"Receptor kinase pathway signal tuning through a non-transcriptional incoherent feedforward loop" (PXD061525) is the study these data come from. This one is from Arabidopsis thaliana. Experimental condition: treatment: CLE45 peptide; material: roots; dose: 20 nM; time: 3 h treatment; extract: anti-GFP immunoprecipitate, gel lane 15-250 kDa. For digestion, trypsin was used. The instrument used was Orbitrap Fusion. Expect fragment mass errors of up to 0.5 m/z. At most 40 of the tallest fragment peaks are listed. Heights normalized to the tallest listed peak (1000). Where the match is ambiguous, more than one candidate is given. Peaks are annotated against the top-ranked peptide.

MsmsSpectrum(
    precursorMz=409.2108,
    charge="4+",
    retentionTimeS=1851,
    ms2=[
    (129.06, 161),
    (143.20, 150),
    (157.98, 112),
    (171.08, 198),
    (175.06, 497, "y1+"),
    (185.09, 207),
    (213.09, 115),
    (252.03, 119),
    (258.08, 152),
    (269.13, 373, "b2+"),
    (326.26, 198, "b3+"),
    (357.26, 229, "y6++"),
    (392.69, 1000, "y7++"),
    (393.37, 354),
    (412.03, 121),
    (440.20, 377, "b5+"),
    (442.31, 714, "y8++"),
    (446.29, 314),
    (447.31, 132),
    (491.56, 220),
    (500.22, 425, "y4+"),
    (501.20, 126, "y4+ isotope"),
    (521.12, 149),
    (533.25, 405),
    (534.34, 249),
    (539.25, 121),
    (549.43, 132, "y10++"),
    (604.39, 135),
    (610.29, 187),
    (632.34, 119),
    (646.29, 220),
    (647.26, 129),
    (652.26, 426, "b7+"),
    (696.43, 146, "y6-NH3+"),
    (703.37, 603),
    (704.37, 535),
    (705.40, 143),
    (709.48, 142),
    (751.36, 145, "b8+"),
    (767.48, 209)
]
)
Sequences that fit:
1. MHGGGPDVVAGRPLDR [99%]
Chemical formula: C68H112N24O21S
Precursor mass error: -0.8 ppm
Share of listed intensity explained: 46%
Bonds covered: 10 of 15
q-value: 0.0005
Observed mass: 1632.814 Da
Order not fixed by the main ion series: M1-H2, G11-R12, P13-D15